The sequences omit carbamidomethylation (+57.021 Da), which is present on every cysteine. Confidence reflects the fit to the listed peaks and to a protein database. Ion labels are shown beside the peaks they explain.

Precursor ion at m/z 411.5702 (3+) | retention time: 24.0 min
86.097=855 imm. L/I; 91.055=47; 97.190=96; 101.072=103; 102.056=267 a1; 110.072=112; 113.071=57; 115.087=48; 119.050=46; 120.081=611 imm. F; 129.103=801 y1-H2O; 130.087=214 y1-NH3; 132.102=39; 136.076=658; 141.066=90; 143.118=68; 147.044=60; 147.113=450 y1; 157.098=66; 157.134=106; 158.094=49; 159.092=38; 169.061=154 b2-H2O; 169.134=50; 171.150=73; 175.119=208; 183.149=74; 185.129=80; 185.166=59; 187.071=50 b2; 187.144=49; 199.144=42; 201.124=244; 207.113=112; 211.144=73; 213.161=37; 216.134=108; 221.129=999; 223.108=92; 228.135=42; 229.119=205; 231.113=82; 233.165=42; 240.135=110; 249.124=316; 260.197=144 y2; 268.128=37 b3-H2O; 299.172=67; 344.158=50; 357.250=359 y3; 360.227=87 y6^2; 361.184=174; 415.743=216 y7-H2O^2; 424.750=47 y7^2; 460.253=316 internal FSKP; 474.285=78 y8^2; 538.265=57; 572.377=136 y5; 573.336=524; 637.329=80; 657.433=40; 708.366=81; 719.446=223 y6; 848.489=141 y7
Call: EGVVEFSKPIK
Confidence: firm
Other possibilities: -
PTMs: none; Molecular formula: C57H93N13O17; Calculated monoisotopic mass: 1231.6812 Da; Mass error: +6.1 ppm; Matched intensity: 47%; Backbone bonds with an ion: 8 of 10; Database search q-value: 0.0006; From protein: Apolipophorins (Q9U943); Location: 2639-2649; Precursor neutral mass: 1231.689 Da; Cleavage: one end was not made by the enzyme; Order taken from the database: E1-G2, S7-K8

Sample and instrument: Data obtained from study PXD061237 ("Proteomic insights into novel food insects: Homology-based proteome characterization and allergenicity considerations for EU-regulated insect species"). Recorded for this sample: material: dried whole insect powder. Proteins were subjected to digestion with trypsin. Instrument | Q Exactive HF.